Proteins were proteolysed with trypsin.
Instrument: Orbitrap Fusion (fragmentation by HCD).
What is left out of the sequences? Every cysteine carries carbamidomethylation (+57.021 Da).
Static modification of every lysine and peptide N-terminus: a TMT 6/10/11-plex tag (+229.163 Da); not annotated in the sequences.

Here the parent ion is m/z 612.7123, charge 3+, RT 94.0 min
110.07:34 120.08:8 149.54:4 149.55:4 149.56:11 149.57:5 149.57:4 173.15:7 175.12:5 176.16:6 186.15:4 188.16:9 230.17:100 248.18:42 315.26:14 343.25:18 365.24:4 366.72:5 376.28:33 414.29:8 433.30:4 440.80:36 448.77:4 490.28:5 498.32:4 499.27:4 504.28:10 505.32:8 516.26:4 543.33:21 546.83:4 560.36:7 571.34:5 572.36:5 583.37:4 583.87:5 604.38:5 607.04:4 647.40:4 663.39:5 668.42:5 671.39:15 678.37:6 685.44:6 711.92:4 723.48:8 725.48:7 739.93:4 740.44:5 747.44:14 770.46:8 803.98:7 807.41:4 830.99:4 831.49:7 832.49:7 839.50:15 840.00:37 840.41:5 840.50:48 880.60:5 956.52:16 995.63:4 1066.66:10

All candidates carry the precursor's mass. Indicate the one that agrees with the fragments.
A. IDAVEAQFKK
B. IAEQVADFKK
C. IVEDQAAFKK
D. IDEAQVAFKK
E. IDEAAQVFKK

Answer B: IAEQVADFKK. b and y ions matched: 6 for A, 16 for B, 6 for C, 6 for D and 6 for E.

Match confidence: 0.99
Assignments: y1 +K = 376.28; y3 +FK = 880.60; y3++ = 440.80; y4 +D = 995.63; y4++ = 498.32; y5 +A = 1066.66; y6++ +V = 583.37; y7++ +Q = 647.40; y8++ +E = 711.92; y9++ +A = 747.44; b1 +I = 343.25; b2 +A = 414.29; b3 +E = 543.33; b4 +Q = 671.39; b5 +V = 770.46; b7 +AD = 956.52; a1 = 315.26; prec-NH3+++ = 607.04; Imm-F = 120.08; cleaved tag = 230.17; y6++ isotope = 583.87